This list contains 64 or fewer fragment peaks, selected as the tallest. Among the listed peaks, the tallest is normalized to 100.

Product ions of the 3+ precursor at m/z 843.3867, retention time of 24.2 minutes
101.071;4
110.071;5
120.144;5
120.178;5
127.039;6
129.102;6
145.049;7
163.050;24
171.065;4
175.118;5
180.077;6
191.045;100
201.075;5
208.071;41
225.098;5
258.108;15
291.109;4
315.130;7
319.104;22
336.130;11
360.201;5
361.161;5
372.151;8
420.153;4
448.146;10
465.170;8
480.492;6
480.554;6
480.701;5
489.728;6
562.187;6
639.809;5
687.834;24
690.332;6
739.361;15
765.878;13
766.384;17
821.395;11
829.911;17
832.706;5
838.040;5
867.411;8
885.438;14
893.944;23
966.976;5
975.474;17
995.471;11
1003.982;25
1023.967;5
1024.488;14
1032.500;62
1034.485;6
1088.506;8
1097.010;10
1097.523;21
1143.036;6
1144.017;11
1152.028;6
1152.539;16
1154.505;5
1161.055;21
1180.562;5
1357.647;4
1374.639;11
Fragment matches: -
Candidate: no confident match
Observed mass: 2527.138 Da

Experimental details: Sample source (organism): Drosophila melanogaster. Digestion of the proteins employed trypsin. Peptides were fragmented with HCD and the spectra were recorded on Q Exactive.